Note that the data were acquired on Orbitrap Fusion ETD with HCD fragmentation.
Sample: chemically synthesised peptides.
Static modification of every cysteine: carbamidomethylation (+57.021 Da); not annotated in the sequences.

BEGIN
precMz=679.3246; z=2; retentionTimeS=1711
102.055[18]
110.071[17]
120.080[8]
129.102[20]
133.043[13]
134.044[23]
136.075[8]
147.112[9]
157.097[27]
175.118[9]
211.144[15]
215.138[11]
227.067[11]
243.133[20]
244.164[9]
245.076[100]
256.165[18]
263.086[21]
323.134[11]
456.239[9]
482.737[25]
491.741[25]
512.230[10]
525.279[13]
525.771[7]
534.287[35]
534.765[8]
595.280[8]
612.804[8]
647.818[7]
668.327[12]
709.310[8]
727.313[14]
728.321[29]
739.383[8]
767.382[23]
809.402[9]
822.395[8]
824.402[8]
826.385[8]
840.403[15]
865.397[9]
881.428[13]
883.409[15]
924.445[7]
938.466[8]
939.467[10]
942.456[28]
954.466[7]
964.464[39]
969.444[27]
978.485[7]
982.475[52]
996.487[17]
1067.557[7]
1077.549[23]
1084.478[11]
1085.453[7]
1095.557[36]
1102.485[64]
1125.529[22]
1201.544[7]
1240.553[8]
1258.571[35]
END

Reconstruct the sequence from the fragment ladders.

At charge 2+, a precursor m/z of 679.3246 gives a neutral mass of 1356.635 Da.

The y series is read from the C-terminus and starts from water plus a proton (19.018):
y1 134.044: +115.026 = D
y2 263.086: +129.042 = E
y ion 728.321: +465.235 = a gap, not read here
y ion 942.456: +214.135 = maybe L/I + T; order not shown
y ion 1102.485: +160.029 = C(+57.02)
y ion 1201.544: +99.059 = V
y ion 1258.571: +57.027 = G
How far from the last y ion to MH+? 99.07 = V

b series | from N-terminus | start H+ (1.007):
b ion 157.097: +156.090 = maybe R, or G + V; order not shown
b ion 256.165: +99.068 = V
b ion 767.382: +511.217 = a gap, not read here
b ion 824.402: +57.020 = G
b ion 881.428: +57.026 = G
b ion 982.475: +101.047 = T
b ion 1095.557: +113.082 = L/I
Gap from the last b ion to MH+ - H2O: 244.07 = maybe D + E, or M(+15.99) + P; order not shown

Joining the ladders at b 767.382 and y 728.321: 137.05 = H

So far the sequence reads VGVC<gap 214.135>HGGTLED, with masses in place of the unread parts. L stands for leucine or isoleucine, which have the same mass.

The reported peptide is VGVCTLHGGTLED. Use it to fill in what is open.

The gap of 214.135 is TL, calculated 214.132.
Whole peptide: calculated 1356.634 Da, measured 1356.635.

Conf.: high
Annotation: 102.055 = immonium E | 110.071 = immonium H | 129.102 = a(2) | 133.043 = immonium C(cam) | 134.044 = y(1) | 157.097 = b(2) | 215.138 = TL internal | 243.133 = LE internal | 245.076 = y(2)-H2O | 256.165 = b(3) | 263.086 = y(2) | 482.737 = b(10)-H2O++ | 491.741 = b(10)++ | 512.230 = CTLH internal | 612.804 = b(12)++ | 728.321 = y(7) | 739.383 = a(7) | 767.382 = b(7) | 824.402 = b(8) | 881.428 = b(9) | 924.445 = y(9)-H2O | 942.456 = y(9) | 964.464 = b(10)-H2O | 982.475 = b(10) | 1067.557 = a(11) | 1077.549 = b(11)-H2O | 1084.478 = y(10)-H2O | 1095.557 = b(11) | 1102.485 = y(10) | 1201.544 = y(11) | 1240.553 = y(12)-H2O | 1258.571 = y(12)